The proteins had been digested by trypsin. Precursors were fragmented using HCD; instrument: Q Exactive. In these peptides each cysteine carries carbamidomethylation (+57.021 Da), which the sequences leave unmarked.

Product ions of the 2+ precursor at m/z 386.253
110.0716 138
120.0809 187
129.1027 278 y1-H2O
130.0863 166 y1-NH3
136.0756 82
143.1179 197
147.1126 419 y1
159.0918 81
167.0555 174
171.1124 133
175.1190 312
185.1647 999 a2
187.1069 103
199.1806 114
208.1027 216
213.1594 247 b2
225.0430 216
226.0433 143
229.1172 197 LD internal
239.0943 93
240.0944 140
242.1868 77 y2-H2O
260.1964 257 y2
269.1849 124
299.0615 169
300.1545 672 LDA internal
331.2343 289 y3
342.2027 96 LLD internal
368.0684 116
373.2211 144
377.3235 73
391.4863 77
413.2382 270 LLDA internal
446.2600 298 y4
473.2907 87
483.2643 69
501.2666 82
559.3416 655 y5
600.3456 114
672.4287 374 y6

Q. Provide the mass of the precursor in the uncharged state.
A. Computed: 770.491 Da. Method: (m/z − 1.00728) × 2.

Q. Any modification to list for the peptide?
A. None.

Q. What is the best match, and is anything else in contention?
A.
#1 VLLDALK [95%]

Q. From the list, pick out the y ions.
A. y1, y2, y3, y4, y5 and y6.

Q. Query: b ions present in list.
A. b2.

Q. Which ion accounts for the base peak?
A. The ion observed at m/z 185.1647 is a2. It represents the first 2 residues (VL), charge 1+, minus CO.

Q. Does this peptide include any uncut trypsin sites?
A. There are none.